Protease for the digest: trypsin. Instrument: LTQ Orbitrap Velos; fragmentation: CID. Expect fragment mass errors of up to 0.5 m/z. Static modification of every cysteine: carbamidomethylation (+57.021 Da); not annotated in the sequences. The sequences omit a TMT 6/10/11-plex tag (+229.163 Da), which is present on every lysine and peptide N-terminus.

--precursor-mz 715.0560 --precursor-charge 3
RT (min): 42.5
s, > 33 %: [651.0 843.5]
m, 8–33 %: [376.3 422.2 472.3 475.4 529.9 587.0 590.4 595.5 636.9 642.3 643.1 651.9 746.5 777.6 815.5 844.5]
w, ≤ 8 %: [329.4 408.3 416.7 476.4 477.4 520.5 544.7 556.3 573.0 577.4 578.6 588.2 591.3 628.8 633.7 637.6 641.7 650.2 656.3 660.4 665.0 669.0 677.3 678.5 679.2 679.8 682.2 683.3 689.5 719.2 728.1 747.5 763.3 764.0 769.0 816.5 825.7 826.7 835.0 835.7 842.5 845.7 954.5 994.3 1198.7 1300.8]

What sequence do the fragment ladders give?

The precursor is at m/z 715.0560, its charge is 3+, and its neutral mass is 2142.146 Da.

y-ion series, C-terminus onward, starting at 19.018 (water plus a proton):
y1 376.3: +357.3 = K(+229.16)
y2 475.4: +99.1 = V
y3 590.4: +115.0 = D
y4 689.5: +99.1 = V
y5 746.5: +57.0 = G
y6 843.5: +97.0 = P
Intact peptide (MH+) less the final y ion: 1299.7 = an unresolved gap

b ladder as read from the N-terminus, with a proton (1.007) as the base:
b1 329.4: +328.4 = V with the terminal +229.16
b3 577.4: +248.0 = a gap consistent with F + T, or M(+15.99) + T
b4 678.5: +101.1 = T
b5 815.5: +137.0 = H
b? 1300.8: +485.3 = a gap consistent with K(+229.16) + Q

Combined: V[gap 248.0]TH[gap 485.3]PGVDVK. These steps give only the mass of each gap.

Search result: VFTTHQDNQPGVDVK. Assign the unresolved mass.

Gap 248.0 -> FT (248.116)
Gap 485.3 -> QDNQ (485.187)
The whole peptide comes to 2142.148 Da, against 2142.146 measured.

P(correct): 0.99
Peak assignments:
- y(1), 376.3
- y(2), 475.4
- y(3), 590.4
- y(4), 689.5
- y(5), 746.5
- y(6), 843.5
- y(6)(2+), 422.2
- y(10)(2+), 665.0
- b(1), 329.4
- b(3), 577.4
- b(4), 678.5
- b(5), 815.5
- b(5)(2+), 408.3
- b(6)(2+), 472.3
- b(7)(2+), 529.9
- b(8)(2+), 587.0
- b(9), 1300.8
- b(9)(2+), 651.0
- b(11)(2+), 728.1
- b(12)(2+), 777.6
- y(7)-17, 954.5
- b(4)-18, 660.4
- y(3) 13C, 591.3
- y(5) 13C, 747.5
- b(5) 13C, 816.5
- y(6) 13C, 844.5